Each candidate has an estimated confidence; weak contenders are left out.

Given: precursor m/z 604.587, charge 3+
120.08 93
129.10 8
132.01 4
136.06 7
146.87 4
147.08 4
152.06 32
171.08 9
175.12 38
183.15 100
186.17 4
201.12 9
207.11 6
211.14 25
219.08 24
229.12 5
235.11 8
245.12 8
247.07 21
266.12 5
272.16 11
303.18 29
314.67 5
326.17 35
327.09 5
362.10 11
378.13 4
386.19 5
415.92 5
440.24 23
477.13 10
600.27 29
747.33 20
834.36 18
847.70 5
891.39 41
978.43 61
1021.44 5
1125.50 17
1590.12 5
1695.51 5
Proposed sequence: PLDMDDFSGSFC[Carbamidomethyl]HQR
Assignment confidence: almost certain
Other candidates: -
Modified residues: carbamidomethylation on C12; Elemental formula: C76H110N22O26S2; Explained intensity: 82%; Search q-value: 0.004; From protein: Chitinase-like protein 3 (Chil3, O35744)
Labelled peaks:
- 175.12: y1
- 303.18: y2
- 440.24: y3
- 600.27: y4
- 747.33: y5
- 834.36: y6
- 891.39: y7
- 978.43: y8
- 1125.50: y9
- 211.14: b2
- 326.17: b3
- 183.15: a2
- 201.12: internal LD-CO
- 207.11: internal FS-CO
- 219.08: internal DM-CO
- 229.12: internal LD
- 235.11: internal FS
- 247.07: internal DM
- 266.12: internal HQ
- 362.10: internal DMD
- 477.13: internal DMDD
- 120.08: imm(F)

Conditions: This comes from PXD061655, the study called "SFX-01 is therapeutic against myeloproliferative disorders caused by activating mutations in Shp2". The analysed material came from Mus musculus. Experimental condition: material: CD11b+ myeloid bone marrow cells; genotype: Ptpn11 D61G heterozygous; time: 2 h; medium: serum-free medium; extract: TiO2-enriched phosphopeptides. Proteins were cut into peptides with trypsin. Spectra were acquired on Q Exactive.